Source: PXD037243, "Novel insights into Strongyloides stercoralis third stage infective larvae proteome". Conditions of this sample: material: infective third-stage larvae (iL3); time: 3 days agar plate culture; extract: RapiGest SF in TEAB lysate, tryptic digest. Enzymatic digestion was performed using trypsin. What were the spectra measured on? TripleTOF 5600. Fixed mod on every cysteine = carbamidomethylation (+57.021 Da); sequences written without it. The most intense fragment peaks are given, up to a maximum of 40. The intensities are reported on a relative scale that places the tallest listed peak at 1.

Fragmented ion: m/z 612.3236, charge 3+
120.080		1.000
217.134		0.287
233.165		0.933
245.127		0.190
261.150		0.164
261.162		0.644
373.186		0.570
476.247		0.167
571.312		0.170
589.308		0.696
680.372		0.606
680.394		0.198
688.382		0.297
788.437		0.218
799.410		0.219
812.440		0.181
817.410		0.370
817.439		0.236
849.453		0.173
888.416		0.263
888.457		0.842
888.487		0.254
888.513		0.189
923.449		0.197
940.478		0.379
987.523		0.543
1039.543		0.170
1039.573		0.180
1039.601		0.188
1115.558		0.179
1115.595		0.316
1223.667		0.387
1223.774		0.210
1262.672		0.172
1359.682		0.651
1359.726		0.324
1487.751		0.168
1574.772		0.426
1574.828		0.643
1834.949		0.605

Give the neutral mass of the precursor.
1833.949 Da, calculated as (m/z − 1.00728) × 3.

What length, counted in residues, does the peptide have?
The peptide is 16 residues long.

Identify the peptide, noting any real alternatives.
FLSQPFQVAEVFTGHK, very strong

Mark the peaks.
589.308 is y5, 688.382 is y6, 817.410 is y7, 888.457 is y8, 987.523 is y9, 1115.595 is y10, 1262.672 is y11, 1359.726 is y12, 1487.751 is y13, 1574.772 is y14, 261.162 is b2, 476.247 is b4, 799.410 is y7-18, 233.165 is a2, 1834.949 is parent, 217.134 is int PF-28, 245.127 is int PF, 373.186 is int QPF, 120.080 is imm(F)

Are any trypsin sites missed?
There are none.

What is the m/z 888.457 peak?
m/z 888.457 is assigned as y8, that is, the last 8 residues (AEVFTGHK), charge 1+.

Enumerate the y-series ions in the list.
y5, y6, y7, y8, y9, y10, y11, y12, y13 and y14.